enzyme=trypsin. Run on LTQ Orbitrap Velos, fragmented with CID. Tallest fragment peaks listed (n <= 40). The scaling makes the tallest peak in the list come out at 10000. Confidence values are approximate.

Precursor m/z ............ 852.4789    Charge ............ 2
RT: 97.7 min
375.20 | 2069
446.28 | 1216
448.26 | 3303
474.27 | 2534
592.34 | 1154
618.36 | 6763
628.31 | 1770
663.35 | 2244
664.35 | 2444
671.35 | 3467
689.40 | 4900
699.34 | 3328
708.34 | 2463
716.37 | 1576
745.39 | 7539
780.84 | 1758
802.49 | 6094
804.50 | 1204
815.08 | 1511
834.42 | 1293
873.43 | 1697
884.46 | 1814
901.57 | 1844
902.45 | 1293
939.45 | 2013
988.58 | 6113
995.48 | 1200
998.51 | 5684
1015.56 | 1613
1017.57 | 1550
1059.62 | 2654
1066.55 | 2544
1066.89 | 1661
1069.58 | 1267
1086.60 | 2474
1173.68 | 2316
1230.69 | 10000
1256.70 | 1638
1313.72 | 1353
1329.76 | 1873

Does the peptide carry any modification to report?
No.

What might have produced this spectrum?
VGFAVGNASVLAGLGMIK
Estimated probability: 0.99

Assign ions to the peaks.
b(4) 375.20, a(5) 446.28, y(4) 448.26, b(5) 474.27, y(6) 618.36, b(7)-NH3 628.31, y(7) 689.40, b(8)-NH3 699.34, b(8) 716.37, y(8) 802.49, b(10)-H2O 884.46, y(10) 988.58, b(11) 1015.56, y(11) 1059.62, b(12)-NH3 1069.58, b(12) 1086.60, y(13) 1230.69, b(14) 1256.70, b(15) 1313.72, y(14) 1329.76